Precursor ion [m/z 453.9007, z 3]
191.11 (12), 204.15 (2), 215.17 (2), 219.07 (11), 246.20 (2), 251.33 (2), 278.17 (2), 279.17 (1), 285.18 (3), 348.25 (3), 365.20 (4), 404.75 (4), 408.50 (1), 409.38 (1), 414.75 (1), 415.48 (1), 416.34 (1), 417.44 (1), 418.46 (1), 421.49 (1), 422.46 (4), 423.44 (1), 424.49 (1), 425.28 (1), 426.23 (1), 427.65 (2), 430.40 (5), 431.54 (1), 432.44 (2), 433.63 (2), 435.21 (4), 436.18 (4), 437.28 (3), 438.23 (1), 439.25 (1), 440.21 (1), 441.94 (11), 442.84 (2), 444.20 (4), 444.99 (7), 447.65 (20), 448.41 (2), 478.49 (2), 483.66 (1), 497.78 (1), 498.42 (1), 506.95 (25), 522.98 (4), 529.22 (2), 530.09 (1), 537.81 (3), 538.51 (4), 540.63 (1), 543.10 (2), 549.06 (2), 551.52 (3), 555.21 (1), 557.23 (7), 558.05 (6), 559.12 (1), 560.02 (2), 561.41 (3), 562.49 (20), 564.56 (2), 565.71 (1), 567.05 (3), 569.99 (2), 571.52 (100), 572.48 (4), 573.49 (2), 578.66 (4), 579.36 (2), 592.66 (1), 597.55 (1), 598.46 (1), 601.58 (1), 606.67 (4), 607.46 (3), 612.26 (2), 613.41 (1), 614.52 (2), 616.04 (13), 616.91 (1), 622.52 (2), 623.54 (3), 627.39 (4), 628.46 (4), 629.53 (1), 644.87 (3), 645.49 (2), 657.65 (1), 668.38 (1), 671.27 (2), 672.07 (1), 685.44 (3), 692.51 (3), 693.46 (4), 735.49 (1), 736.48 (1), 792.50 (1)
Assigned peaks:
191.11 a2
219.07 b2
348.25 b3
506.95 y10^2
557.23 y5
562.49 y11-18^2
571.52 y11^2
644.87 y12^2
Match: AFEGTLLAHTDGK (99%)
Theoretical neutral mass: 1358.6830 Da; Precursor error: -2.0 ppm; Matched intensity: 43%; Backbone bonds with an ion: 4 of 12; Precursor neutral mass: 1358.680 Da; Order taken from the database: G4-A8, H9-K13

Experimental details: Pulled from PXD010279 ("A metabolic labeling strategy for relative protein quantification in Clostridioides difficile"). The biological material was derived from Clostridioides difficile 630. Experimental condition: strain: 630Δerm; material: cells; extract: cytosolic protein fraction; medium: brain heart infusion (BHI) complex medium; time: late exponential phase; internal standard: 15N-labelled cells grown on 15N-CDCM. Enzyme used for proteolysis: trypsin. Measured on LTQ Orbitrap Velos (CID). Expect fragment mass errors of up to 0.5 m/z.